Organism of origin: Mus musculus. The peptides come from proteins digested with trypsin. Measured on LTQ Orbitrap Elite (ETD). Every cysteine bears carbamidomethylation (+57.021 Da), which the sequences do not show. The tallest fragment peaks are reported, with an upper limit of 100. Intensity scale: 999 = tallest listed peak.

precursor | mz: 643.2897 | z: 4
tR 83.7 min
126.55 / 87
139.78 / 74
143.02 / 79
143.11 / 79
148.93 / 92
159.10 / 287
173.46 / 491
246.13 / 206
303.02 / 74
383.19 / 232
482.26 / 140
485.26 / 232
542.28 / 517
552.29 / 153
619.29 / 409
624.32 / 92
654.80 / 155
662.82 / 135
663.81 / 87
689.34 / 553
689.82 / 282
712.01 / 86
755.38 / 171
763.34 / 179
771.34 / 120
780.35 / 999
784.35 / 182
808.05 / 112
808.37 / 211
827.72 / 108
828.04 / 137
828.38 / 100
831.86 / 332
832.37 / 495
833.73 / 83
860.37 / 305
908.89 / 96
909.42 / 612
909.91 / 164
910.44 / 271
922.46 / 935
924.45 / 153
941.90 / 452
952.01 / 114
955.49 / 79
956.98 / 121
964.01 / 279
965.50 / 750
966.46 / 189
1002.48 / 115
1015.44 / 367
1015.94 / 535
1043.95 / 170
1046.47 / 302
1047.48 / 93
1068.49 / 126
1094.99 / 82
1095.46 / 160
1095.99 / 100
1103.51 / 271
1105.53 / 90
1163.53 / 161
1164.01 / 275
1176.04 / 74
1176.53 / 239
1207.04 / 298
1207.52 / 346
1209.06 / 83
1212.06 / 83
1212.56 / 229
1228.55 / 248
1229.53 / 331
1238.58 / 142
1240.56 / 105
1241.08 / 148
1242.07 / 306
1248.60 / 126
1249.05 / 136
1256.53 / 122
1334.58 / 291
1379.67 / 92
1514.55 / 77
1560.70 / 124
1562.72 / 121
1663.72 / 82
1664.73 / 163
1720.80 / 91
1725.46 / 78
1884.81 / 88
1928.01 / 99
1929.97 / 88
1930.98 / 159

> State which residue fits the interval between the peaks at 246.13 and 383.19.
Spacing 137.06 -> histidine (H), residue mass 137.06.

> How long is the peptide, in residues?
Number of residues: 22.

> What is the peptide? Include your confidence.
ICPPGFYGHGCAQPCPLCVHSR
P(correct): 99%

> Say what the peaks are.
z1 (159.10), z2 (246.13), z3 (383.19), z4 (482.26), z6 (755.38), z10++ (619.29), z11++ (654.80), z13++ (763.34), z14++ (831.86), z16++ (941.90), z17++ (1015.44), z18++ (1043.95), c4 (485.26), c5 (542.28), c6 (689.34), c8 (909.42), c9 (1046.47), c10 (1103.51), c12 (1334.58), c14++ (780.35), c15++ (860.37), c16++ (908.89), c19++ (1094.99), c20++ (1163.53), c21++ (1207.04), z10+H (1238.58), z14+H (1663.72), z17++ iso1 (1015.94), z14+H iso1 (1664.73)

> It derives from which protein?
Multiple epidermal growth factor-like domains protein 11 (Megf11, Q80T91), residues 607 to 628.